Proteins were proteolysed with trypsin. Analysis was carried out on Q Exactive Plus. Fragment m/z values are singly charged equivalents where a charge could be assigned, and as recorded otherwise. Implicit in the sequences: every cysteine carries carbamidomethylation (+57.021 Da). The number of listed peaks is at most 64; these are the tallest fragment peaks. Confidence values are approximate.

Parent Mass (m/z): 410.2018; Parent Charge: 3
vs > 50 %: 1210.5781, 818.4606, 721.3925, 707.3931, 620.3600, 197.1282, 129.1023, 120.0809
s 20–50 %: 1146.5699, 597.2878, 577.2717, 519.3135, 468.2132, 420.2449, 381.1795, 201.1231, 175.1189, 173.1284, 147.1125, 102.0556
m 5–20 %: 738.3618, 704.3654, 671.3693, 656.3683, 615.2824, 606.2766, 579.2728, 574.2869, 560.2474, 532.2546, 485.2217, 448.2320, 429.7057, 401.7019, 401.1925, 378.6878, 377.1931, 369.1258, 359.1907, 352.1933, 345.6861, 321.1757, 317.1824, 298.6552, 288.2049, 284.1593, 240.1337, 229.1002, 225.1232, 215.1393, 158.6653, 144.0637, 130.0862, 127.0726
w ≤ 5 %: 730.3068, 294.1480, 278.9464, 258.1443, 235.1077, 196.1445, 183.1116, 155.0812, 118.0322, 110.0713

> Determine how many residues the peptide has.
10 amino acid residues.

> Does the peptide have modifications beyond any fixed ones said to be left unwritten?
Yes. Mods: oxidation on M9.

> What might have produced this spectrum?
- QLEKDFSSM[Oxidation]K	99%

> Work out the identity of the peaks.
120.0809 imm. F, 129.1023 y1-H2O, 468.2132 y4, 597.2878 b5-NH3, 381.1795 y3, 102.0556 imm. E, 147.1125 y1, 298.6552 b5-H2O 2+, 130.0862 y1-NH3, 225.1232 b2-NH3, 429.7057 y7 2+, 317.1824 y3-CH4SO, 485.2217 y8-H2O 2+, 615.2824 y5, 294.1480 y2, 730.3068 y6

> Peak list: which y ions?
y1, y2, y3, y4, y5, y6 and y7.

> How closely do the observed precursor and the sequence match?
The deviation from the calculated m/z of 410.2008 is +2.5 ppm.